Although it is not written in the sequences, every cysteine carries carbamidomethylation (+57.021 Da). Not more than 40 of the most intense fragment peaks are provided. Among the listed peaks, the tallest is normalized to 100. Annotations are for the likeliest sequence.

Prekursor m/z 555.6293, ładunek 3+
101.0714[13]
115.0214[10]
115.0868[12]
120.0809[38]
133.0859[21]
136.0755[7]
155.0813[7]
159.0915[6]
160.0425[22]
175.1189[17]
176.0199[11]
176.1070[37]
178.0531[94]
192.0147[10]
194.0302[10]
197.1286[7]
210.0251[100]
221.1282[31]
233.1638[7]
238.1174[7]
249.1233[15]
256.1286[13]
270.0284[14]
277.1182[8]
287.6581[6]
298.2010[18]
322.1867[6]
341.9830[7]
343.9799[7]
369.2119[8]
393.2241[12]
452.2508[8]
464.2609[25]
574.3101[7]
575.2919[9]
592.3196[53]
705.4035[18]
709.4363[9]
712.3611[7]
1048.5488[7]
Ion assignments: 175.1189 = y_1 +R; 322.1867 = y_2 +F; 393.2241 = y_3 +A; 464.2609 = y_4 +A; 592.3196 = y_5 +Q; 705.4035 = y_6 +I; 1048.5488 = y_9 +TNQ; 249.1233 = b_2 +FT; 575.2919 = y_5-NH3; 221.1282 = a_2; 238.1174 = internal-TPG-H2O; 256.1286 = internal-TPG; 369.2119 = internal-PGTL; 101.0714 = Imm-Q; 120.0809 = Imm-F
Interpretation: FTPGTLTNQIQAAFR
Confidence in the match: 0.99
Alternatives: nothing close
Mods: none
Elemental formula: C75H117N21O22
Calculated mass: 1663.8682 Da
Mass error: -1.3 ppm
Share of listed intensity explained: 38%
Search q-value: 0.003
Order not fixed by the main ion series: F1-T2, P3-L6, T7-Q9

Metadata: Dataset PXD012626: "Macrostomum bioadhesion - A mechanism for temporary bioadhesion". Organism: Macrostomum lignano. Recorded for this sample: strain: DV1; material: adhesive footprints. For digestion, trypsin was used. The peptide ions were fragmented by HCD; the mass spectrometer was Q Exactive.